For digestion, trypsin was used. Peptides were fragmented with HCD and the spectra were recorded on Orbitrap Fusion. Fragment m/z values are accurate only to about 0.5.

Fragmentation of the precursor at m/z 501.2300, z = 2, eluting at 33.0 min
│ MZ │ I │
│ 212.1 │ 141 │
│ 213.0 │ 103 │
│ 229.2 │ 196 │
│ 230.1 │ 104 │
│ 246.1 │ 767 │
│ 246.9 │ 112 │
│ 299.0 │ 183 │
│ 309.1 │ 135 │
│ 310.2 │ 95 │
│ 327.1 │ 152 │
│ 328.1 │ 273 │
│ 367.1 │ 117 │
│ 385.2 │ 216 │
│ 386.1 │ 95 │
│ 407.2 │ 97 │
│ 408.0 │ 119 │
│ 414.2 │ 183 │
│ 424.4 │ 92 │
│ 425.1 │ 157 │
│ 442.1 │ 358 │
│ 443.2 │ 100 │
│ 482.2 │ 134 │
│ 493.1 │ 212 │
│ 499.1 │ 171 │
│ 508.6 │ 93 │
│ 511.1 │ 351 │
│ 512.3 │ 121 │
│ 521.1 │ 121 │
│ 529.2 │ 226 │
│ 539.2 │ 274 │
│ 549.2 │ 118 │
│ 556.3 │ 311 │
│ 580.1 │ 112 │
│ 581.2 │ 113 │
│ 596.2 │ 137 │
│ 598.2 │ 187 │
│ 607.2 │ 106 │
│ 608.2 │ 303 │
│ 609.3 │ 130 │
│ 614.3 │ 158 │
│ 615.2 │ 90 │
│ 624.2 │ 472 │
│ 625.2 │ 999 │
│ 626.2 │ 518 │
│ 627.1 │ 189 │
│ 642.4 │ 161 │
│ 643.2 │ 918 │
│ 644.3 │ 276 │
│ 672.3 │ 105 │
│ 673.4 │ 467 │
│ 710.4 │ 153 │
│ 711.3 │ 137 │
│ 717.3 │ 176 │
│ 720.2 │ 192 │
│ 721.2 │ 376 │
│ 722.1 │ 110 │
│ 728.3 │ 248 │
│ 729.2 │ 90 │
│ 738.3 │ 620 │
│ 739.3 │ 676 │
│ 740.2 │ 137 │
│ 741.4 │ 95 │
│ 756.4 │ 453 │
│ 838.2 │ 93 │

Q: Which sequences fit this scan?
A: {"NPDDGGSIVQ": "almost certain"}

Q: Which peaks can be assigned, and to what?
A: 625.2: b7-H2O, 643.2: b7, 246.1: y2, 739.3: b8-NH3, 738.3: b8-H2O, 626.2: b7-H2O M+1, 756.4: b8, 442.1: b4, 556.3: b6, 644.3: b7 M+1, 414.2: a4, 299.0: a3, 499.1: b5, 425.1: b4-NH3, 327.1: b3, 212.1: b2, 740.2: b8-NH3 M+1, 309.1: b3-H2O, 443.2: b4 M+1

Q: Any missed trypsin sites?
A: Count: 0.

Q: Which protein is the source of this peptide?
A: Phospholipase D alpha 1 (PLDALPHA1, Q38882), residues 312 to 321 (not unique: other genes encoding it, 5).

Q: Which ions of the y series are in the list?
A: y2.

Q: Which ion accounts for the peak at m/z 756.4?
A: Assignment for m/z 756.4: b8, i.e. the first 8 residues (NPDDGGSI), charge 1+.